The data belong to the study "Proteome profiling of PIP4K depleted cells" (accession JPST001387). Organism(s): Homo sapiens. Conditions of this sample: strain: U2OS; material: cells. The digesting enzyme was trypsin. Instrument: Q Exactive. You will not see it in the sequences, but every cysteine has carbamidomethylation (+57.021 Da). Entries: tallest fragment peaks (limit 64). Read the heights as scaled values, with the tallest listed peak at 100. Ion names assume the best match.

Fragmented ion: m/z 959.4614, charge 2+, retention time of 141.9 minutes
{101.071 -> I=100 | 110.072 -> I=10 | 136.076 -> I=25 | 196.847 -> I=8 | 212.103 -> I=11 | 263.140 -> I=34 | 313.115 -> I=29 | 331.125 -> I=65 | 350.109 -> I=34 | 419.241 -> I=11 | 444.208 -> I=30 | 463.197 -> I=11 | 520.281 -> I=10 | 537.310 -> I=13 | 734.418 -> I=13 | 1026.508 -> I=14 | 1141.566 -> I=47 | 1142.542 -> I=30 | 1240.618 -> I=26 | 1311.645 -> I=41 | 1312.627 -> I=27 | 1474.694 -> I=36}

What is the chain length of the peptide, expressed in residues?
Peptide length = 16 residues.

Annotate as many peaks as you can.
263.140 is y2 +PF | 419.241 is y3 +R | 520.281 is y4 +T | 734.418 is y6 +TL | 1026.508 is y8 +YE | 1141.566 is y9 +D | 1240.618 is y10 +V | 1311.645 is y11 +A | 1474.694 is y12 +Y | 331.125 is b3 +DSQ | 444.208 is b4 +L | 313.115 is b3-H2O | 101.071 is immonium Q | 136.076 is immonium Y

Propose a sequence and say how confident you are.
1. DSQLYAVDYETLTRPF - very strong, 99%

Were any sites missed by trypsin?
Zero.

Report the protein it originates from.
Small ribosomal subunit protein mS34 (MRPS34, P82930), residues 30 to 45.

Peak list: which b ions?
b3 and b4.